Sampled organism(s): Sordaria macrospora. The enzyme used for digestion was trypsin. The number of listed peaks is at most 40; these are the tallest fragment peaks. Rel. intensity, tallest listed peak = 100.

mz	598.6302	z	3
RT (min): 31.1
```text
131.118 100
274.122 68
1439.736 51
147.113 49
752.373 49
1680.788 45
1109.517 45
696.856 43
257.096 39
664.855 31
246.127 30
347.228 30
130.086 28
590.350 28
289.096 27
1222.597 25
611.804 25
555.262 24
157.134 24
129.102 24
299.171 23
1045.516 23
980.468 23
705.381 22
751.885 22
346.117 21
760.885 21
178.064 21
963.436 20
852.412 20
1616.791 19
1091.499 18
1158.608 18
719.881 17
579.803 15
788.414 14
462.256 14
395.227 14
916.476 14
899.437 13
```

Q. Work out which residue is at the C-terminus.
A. K (lysine).

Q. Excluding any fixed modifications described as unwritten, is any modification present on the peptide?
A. Yes; carbamidomethylation on C2 and oxidation on M9.

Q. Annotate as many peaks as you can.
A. 147.113 (y1), 347.228 (y3), 462.256 (y4), 590.350 (y5), 705.381 (y6), 852.412 (y7), 980.468 (y8), 1109.517 (y9), 555.262 (y9^2), 1222.597 (y10), 611.804 (y10^2), 696.856 (y12^2), 760.885 (y13^2), 1680.788 (y14), 274.122 (b2), 129.102 (y1-18), 130.086 (y1-17), 788.414 (y7-64), 916.476 (y8-64), 963.436 (y8-17), 1045.516 (y9-64), 1091.499 (y9-18), 579.803 (y10-64^2), 664.855 (y12-64^2), 751.885 (y13-18^2), 752.373 (y13-17^2), 1616.791 (y14-64), 246.127 (a2), 289.096 (internal C[Carbamidomethyl]Q), 299.171 (internal QGL), 346.117 (internal C[Carbamidomethyl]QG)

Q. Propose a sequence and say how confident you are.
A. LC[Carbamidomethyl]QGLLEQM[Oxidation]DKDSIK
Match probability: 99%

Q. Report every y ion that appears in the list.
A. y1, y3, y4, y5, y6, y7, y8, y9, y10, y12, y13 and y14.

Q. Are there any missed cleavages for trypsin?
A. Missed cleavage count: 1; located after K11.

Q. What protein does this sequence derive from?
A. Glutamate decarboxylase (SMACR_12755, A0A8S8ZNC3), residues 466 to 480.